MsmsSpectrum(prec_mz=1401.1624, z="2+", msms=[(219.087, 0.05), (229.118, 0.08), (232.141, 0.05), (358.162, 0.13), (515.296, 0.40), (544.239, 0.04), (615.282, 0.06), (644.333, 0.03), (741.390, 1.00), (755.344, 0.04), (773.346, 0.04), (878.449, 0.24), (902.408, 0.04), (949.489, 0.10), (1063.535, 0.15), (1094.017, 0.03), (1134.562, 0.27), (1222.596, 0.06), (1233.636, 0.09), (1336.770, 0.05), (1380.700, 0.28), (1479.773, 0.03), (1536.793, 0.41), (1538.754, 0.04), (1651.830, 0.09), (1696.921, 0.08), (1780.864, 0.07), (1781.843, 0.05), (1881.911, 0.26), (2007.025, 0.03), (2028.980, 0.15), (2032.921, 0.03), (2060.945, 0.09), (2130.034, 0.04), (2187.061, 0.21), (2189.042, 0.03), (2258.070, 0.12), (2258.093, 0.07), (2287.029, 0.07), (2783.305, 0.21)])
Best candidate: VEEWAGTFTEDGVFVANAHPEPSVGR
ID confidence: 0.99
Also possible: none in contention
Modified residues: none | Precursor error: +0.3 ppm | Cleavages seen: 21 of 25 | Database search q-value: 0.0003 | Protein: SnoaL-like domain-containing protein (SRIMR7_02430, A0ABY3YUI3) | Protein's organism: Streptomyces rimosus | Neutral mass: 2800.310 Da
Peak identities:
ion	m/z
b2	229.118
y2	232.141
b3	358.162
y5	515.296
b4	544.239
b5	615.282
y6	644.333
y7	741.390
b7-H2O	755.344
b7	773.346
y8	878.449
b8-H2O	902.408
y9	949.489
y10	1063.535
y21++	1094.017
y11	1134.562
y23++	1222.596
y12	1233.636
y13	1380.700
y14	1479.773
y15	1536.793
y16	1651.830
y17	1780.864
y18	1881.911
y19	2028.980
b19	2060.945
y20	2130.034
y21	2187.061
y22	2258.093
b21	2287.029

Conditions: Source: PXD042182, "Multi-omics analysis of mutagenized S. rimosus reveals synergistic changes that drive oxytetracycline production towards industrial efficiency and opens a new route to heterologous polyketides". The origin of the sample is Streptomyces rimosus subsp. rimosus. Sample details: material: cells. Cleavage enzyme: trypsin. These spectra were measured on Q Exactive HF. Multiply charged fragments may be listed at their singly charged m/z, since the data were charge-deconvoluted.